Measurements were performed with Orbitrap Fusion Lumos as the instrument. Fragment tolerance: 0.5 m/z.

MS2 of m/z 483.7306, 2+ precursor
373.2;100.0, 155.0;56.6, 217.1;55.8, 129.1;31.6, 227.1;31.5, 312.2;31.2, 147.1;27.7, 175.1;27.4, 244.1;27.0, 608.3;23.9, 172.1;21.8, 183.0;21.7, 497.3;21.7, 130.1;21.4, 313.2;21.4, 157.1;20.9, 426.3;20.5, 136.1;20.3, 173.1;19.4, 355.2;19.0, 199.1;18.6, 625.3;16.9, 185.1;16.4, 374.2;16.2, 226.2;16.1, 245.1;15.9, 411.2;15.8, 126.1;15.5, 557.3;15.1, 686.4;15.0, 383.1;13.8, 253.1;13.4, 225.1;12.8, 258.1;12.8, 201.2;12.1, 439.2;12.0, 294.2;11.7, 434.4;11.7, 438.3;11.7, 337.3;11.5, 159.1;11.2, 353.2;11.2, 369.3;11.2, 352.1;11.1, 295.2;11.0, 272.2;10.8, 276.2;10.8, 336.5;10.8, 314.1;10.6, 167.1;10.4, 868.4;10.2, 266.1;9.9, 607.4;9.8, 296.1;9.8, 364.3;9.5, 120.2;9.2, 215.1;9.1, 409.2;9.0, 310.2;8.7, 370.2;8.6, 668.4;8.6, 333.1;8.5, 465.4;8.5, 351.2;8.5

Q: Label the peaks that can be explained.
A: 147.1 is y1 +K, 276.2 is y2 +E, 373.2 is y3 +P, 557.3 is y5 +AI, 686.4 is y6 +E, 129.1 is y1-H2O, 258.1 is y2-H2O, 355.2 is y3-H2O, 183.0 is b2-H3PO4, 312.2 is b3-H3PO4, 383.1 is b4-H3PO4, 253.1 is a2, 374.2 is y3 13C

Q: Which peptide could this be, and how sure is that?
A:
1) S(+79.97)LEAIPEK	high

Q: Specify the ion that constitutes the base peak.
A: mz=373.2; ion=y3; description=the last 3 residues (PEK), charge 1+

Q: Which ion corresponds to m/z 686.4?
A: The peak at m/z 686.4 belongs to y6, i.e. the last 6 residues (EAIPEK), charge 1+.